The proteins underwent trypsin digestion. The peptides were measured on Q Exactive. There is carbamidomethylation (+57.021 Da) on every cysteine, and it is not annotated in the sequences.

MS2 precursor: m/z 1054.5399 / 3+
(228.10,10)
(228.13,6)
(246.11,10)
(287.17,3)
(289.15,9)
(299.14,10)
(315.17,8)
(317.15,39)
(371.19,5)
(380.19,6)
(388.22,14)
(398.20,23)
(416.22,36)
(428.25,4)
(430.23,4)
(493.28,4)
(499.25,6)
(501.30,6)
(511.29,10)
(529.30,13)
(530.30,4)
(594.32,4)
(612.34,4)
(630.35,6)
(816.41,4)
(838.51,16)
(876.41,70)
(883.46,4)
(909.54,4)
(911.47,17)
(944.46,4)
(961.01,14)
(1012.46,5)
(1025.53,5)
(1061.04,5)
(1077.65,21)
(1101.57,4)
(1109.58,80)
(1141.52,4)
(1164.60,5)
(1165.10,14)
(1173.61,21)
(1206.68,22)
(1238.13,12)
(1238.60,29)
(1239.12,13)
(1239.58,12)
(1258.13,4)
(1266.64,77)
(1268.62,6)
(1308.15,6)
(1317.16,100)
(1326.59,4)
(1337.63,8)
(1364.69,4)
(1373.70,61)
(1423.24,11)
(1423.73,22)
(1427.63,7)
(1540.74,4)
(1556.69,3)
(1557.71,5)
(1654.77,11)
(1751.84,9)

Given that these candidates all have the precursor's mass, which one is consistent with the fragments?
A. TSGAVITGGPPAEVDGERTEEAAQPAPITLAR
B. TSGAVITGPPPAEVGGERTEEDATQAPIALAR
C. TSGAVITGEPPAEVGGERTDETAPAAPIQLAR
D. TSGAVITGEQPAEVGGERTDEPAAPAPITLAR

D, sequence TSGAVITGEQPAEVGGERTDEPAAPAPITLAR.

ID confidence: near certain, 99%
Peak annotations: y8 838.51; y9 +A 909.54; y11 +PA 1077.65; y12 +E 1206.68; y18²⁺ 911.47; y19²⁺ +V 961.01; y20²⁺ +E 1025.53; y21²⁺ +A 1061.04; y22²⁺ +P 1109.58; y23²⁺ +Q 1173.61; y24²⁺ +E 1238.13; y25²⁺ +G 1266.64; y26²⁺ +T 1317.16; y27²⁺ +I 1373.70; y28²⁺ +V 1423.24; b3 +TSG 246.11; b4 +A 317.15; b5 +V 416.22; b6 +I 529.30; b7 +T 630.35; b9 +GE 816.41; b10 +Q 944.46; y23-H2O²⁺ 1164.60; y23-NH3²⁺ 1165.10; y25-NH3²⁺ 1258.13; y26-H2O²⁺ 1308.15; y27-H2O²⁺ 1364.69; b3-H2O 228.10; b4-H2O 299.14; b5-H2O 398.20; b6-H2O 511.29; b7-H2O 612.34; a4 289.15; a5 388.22; a6 501.30; internal-GAV 228.13; internal-SGAV 315.17; y28²⁺ M+1 1423.73